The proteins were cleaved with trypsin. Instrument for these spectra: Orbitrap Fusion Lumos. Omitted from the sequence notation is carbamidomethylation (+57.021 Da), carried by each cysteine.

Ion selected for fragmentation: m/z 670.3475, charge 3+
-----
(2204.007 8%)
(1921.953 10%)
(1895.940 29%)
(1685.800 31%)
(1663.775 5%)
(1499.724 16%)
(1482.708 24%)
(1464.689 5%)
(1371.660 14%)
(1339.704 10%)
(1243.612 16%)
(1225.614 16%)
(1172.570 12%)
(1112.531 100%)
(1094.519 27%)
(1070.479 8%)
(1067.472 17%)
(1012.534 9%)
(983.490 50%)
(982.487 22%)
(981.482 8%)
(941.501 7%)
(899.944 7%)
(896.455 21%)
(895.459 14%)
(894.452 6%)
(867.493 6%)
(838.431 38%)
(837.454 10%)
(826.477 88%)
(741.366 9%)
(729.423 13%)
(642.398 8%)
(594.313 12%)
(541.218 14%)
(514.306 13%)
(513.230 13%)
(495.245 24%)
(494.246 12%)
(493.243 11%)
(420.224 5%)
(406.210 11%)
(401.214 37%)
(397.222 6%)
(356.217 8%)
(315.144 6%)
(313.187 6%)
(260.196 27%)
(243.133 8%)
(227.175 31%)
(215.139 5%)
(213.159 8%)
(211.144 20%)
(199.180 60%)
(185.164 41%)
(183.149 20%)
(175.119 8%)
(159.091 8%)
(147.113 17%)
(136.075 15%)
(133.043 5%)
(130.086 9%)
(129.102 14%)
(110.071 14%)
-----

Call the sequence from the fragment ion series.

The uncharged mass of the precursor at m/z 670.3475 (3+) is 2008.021 Da.

Starting from water plus a proton (19.018), the y series reads from the C-terminus:
y1 175.119: +156.101 = R
y3 401.214: +226.095 = possibly E + P
y5 642.398: +241.184 = possibly K + L/I
y6 729.423: +87.025 = S
y7 826.477: +97.054 = P
y8 941.501: +115.024 = D
y9 1012.534: +71.033 = A
y10 1172.570: +160.036 = C(+57.02)
y11 1243.612: +71.042 = A
y12 1371.660: +128.048 = Q
y13 1499.724: +128.064 = Q
y14 1685.800: +186.076 = W
y16 1895.940: +210.140 = possibly L/I + P
Mass difference, last y ion to MH+: 113.09 = L/I

b series, N-terminal end first, starting from the mass of a proton (1.007):
b2 211.144: +210.137 = possibly L/I + P
b? 837.454: +626.310 = an open gap

b 211.144 plus y 1895.940 differs from the neutral mass plus two protons by 97.05 = P
b 211.144 plus y 1685.800 differs from the neutral mass plus two protons by 113.09 = L/I

Result: LPLWQQACADPS[241.184 Da][226.095 Da]R, incomplete where a mass is shown. L stands for leucine or isoleucine, which have the same mass.

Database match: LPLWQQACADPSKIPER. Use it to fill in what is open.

241.184: KI, 241.179 by calculation
226.095: PE, 226.095 by calculation
Its calculated mass is 2008.020 Da, and the precursor gives 2008.021.

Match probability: 99%
Peaks accounted for:
y7	826.477
y3	401.214
y14	1685.800
y16	1895.940
y13-NH3	1482.708
a2	183.149
b2	211.144
y13	1499.724
y11	1243.612
y12	1371.660
y6	729.423
y10	1172.570
b7	837.454
y13-H2O^2	741.366
y9	1012.534
y1	175.119
Imm-W	159.091
y5	642.398
y8	941.501
y15^2	899.944
int(PLW)	397.222
y5-NH3^2	313.187
Imm-C(cam)	133.043